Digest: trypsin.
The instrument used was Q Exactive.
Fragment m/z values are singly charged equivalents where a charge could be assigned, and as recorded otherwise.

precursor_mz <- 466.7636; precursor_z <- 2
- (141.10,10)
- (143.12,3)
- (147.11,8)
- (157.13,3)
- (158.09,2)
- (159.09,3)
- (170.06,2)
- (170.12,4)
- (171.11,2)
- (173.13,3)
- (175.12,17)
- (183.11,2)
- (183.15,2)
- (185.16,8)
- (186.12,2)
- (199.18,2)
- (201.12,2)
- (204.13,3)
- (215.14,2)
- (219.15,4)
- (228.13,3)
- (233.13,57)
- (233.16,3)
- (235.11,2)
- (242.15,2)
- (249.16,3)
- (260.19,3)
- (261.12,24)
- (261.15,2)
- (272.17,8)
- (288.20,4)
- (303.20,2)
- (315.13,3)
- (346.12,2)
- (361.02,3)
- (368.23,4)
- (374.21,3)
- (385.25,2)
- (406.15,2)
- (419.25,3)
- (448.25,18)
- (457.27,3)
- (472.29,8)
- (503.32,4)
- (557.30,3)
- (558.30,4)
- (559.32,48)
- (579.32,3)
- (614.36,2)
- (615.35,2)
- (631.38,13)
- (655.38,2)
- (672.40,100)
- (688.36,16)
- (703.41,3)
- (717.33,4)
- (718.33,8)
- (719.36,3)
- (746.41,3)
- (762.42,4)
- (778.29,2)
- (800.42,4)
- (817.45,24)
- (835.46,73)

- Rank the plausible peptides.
  PYLSSPLR [0.99]

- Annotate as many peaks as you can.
  - 158.09: y1-NH3
- 173.13: internal-LS-CO
- 175.12: y1
- 183.11: internal-LS-H2O
- 201.12: internal-LS
- 228.13: y4-NH3++
- 233.13: a2
- 261.12: b2
- 288.20: y2
- 368.23: y3-NH3
- 374.21: b3
- 385.25: y3
- 472.29: y4
- 559.32: y5
- 655.38: y6-NH3
- 672.40: y6
- 817.45: y7-H2O
- 835.46: y7